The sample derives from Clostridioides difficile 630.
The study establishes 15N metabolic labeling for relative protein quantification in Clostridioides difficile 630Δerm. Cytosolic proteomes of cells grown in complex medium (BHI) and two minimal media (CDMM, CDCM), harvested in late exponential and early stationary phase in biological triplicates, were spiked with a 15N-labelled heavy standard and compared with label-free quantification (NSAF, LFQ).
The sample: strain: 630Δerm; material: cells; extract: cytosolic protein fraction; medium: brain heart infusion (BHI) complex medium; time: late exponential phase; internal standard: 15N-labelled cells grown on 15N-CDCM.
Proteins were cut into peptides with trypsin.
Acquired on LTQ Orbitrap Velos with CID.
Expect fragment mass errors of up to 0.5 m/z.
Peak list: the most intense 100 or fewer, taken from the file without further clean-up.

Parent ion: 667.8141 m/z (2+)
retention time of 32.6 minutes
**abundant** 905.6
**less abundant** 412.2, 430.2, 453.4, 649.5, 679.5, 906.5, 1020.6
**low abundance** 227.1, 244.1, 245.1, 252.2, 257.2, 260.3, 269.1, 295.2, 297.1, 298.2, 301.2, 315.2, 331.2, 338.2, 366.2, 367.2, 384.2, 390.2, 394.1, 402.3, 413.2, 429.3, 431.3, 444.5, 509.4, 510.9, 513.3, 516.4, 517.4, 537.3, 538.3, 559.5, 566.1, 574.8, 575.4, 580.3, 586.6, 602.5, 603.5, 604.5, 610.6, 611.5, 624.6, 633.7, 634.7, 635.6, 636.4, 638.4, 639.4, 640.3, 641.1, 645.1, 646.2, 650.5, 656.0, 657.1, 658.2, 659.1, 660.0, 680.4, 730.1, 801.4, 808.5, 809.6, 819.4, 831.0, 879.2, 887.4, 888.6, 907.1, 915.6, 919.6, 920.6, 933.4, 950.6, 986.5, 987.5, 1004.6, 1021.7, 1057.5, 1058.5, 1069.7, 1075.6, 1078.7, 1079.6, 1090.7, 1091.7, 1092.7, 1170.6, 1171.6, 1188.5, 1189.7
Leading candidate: EGGADPEYNAALK [99%]
Modifications: none
Mass error: -1.0 ppm
Intensity explained: 70%
Bond coverage: 8 of 12
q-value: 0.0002
Residues the ladder does not order: E1-G2, N9-L12
Assigned peaks: 905.6 y8, 906.5 y8 13C, 412.2 b5-H2O, 453.4 y8++, 1020.6 y9, 430.2 b5, 679.5 y6, 297.1 b4-H2O, 516.4 y5, 510.9 y9++, 1021.7 y9 13C, 244.1 b3, 537.3 y10-H2O++, 638.4 b7-H2O, 1057.5 b11-H2O, 1188.5 b12, 808.5 y7, 986.5 b10-H2O, 1170.6 b12-H2O, 574.8 y11++, 680.4 y6 13C, 1189.7 b12 13C, 431.3 b5 13C, 809.6 y7 13C, 517.4 y5 13C, 639.4 b7-H2O 13C